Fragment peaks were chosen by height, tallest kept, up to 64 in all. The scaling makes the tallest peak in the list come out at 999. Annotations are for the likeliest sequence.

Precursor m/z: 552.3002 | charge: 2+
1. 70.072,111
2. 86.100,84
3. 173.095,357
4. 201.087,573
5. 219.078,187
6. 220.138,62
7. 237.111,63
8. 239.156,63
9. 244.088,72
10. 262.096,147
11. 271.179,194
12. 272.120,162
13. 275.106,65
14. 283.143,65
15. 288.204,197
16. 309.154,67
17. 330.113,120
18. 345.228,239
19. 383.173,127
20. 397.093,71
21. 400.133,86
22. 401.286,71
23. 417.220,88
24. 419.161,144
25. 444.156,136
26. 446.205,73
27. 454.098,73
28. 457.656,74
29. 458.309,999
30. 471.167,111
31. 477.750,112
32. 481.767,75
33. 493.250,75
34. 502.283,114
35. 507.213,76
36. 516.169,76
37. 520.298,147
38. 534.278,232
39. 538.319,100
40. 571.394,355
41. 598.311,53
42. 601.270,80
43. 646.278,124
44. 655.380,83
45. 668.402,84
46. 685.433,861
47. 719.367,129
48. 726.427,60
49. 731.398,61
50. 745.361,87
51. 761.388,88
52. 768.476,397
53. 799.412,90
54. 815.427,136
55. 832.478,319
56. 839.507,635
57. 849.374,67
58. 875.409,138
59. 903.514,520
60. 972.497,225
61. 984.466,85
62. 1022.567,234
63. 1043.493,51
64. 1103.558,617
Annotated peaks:
173.10 a2
201.09 b2
219.08 int(AM(+15.99))
271.18 y2-NH3
272.12 b3
288.20 y2
401.29 y3
419.16 b4
446.21 int(AM(+15.99)NL)
458.31 y4
477.75 b9-H2O++
516.17 b5-NH3
520.30 parent-CH4SO++
571.39 y5
646.28 b6
668.40 y6-NH3
685.43 y6
768.48 y7-CH4SO
832.48 y7
839.51 y8-CH4SO
903.51 y8
972.50 b9
ID: AEAM(+15.99)NLGIRL - very high, 99%
Modified residues: oxidation on M4
Formula: C46H82N14O15S
Theoretical neutral mass: 1102.5805 Da
Precursor mass error: +4.9 ppm
Explained intensity: 59%
Cleavages seen: 8 of 9
Residues the ladder does not order: A1-E2

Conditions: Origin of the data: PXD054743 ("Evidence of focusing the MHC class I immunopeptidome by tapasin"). Organism: Homo sapiens. Sample details: strain: LCL 721.220; material: B-lymphoblast cell line; genotype: HLA-B*44:05 with tapasin; extract: MHC class I immunoaffinity purified peptides, acid eluted; fraction: 4. Prep note: protease digestion skipped. Data acquired on TripleTOF 5600.